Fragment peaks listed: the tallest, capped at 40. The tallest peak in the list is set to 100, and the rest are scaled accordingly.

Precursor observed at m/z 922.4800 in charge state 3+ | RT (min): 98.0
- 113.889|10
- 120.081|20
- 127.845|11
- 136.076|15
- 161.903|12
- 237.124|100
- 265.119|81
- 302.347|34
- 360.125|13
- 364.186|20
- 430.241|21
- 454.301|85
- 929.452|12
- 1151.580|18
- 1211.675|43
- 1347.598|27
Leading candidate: TYVTPDM[Oxidation]VNFELKPYVNANVPPLK
Certainty: weak, 60%
Neutral mass: 2764.418 Da
Fragment ions:
- 113.889|10 [n/a]
- 120.081|20 [imm F]
- 127.845|11 [n/a]
- 136.076|15 [imm Y]
- 161.903|12 [n/a]
- 237.124|100 [a2]
- 265.119|81 [b2]
- 302.347|34 [n/a]
- 360.125|13 [internal-PDM[Oxidation]]
- 364.186|20 [b3]
- 430.241|21 [n/a]
- 454.301|85 [y4]
- 929.452|12 [n/a]
- 1151.580|18 [n/a]
- 1211.675|43 [y11]
- 1347.598|27 [n/a]

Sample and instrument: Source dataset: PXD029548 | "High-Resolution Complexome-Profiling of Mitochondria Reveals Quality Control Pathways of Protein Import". In terms of species, the sample is from Saccharomyces cerevisiae. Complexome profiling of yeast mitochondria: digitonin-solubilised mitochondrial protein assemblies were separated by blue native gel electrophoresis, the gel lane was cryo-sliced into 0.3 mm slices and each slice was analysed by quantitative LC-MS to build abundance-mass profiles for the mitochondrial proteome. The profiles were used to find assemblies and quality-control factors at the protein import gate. Recorded for this sample: material: isolated mitochondria; extract: digitonin-solubilised protein complexes, blue native gel slice; fraction: gel slice 113. For digestion, trypsin was used. Run on Orbitrap Exploris 480.